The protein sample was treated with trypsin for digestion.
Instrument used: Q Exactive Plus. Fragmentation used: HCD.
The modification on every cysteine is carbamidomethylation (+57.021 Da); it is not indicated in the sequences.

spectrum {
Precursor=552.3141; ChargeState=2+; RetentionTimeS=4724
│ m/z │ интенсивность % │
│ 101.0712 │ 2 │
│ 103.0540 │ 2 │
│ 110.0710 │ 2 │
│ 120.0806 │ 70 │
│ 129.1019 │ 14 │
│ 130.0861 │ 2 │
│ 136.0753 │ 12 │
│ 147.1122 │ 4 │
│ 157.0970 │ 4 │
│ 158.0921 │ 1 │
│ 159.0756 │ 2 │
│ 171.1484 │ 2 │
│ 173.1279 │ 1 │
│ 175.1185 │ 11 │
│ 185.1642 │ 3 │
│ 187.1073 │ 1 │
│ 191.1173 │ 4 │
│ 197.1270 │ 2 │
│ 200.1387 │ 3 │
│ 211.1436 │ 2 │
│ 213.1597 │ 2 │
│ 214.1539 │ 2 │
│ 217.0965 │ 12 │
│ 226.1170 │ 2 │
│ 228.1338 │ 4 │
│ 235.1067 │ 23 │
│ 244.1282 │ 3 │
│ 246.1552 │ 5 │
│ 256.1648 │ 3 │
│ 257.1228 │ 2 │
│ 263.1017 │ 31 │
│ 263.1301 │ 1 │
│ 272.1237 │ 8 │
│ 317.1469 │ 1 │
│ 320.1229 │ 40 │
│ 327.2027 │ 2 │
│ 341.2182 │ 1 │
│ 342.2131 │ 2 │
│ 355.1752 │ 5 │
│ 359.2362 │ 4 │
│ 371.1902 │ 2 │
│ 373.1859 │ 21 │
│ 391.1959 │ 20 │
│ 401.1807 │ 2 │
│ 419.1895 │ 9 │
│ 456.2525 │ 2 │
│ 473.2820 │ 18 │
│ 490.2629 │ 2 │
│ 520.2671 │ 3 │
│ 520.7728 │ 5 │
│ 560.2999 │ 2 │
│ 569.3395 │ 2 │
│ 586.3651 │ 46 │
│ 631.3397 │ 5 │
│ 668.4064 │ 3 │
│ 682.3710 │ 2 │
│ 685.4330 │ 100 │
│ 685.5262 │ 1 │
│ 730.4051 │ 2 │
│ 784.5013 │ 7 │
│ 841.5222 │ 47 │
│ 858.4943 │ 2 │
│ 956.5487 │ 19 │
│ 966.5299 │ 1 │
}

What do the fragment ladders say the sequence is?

In neutral form, the 2+ precursor at m/z 552.3141 has a mass of 1102.614 Da.

y ions, from the C-terminus, starting at water plus a proton (19.018):
y1 175.1185: +156.1007 = R
y2 246.1552: +71.0367 = A
y3 359.2362: +113.0810 = L/I
y4 473.2820: +114.0458 = N
y5 586.3651: +113.0831 = L/I
y6 685.4330: +99.0679 = V
y7 784.5013: +99.0683 = V
y8 841.5222: +57.0209 = G
y9 956.5487: +115.0265 = D
MH+ - last y ion: 147.07 = F

Reading from the N-terminal end, the b series starts at a proton (1.007):
b2 263.1017: +262.0944 = possibly D + F, or M + M
b3 320.1229: +57.0212 = G
b4 419.1895: +99.0666 = V
b6 631.3397: +212.1502 = possibly L/I + V

So the match is FDGVVLNLAR, and its mass works out to 1102.613 Da. These steps cannot tell L from I.

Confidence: very high, 99%
Labelled peaks: 120.0806 immonium F, 129.1019 GV-CO internal, 157.0970 GV internal, 158.0921 y1-NH3, 175.1185 y1, 185.1642 VL-CO internal, 200.1387 LN-CO internal, 213.1597 VL internal, 228.1338 LN internal, 235.1067 a2, 246.1552 y2, 256.1648 GVV internal, 263.1017 b2, 272.1237 DGV internal, 320.1229 b3, 327.2027 VLN internal, 341.2182 LNL internal, 342.2131 y3-NH3, 359.2362 y3, 371.1902 DGVV internal, 391.1959 a4, 401.1807 b4-H2O, 419.1895 b4, 456.2525 y4-NH3, 473.2820 y4, 569.3395 y5-NH3, 586.3651 y5, 631.3397 b6, 668.4064 y6-NH3, 685.4330 y6, 784.5013 y7, 841.5222 y8, 956.5487 y9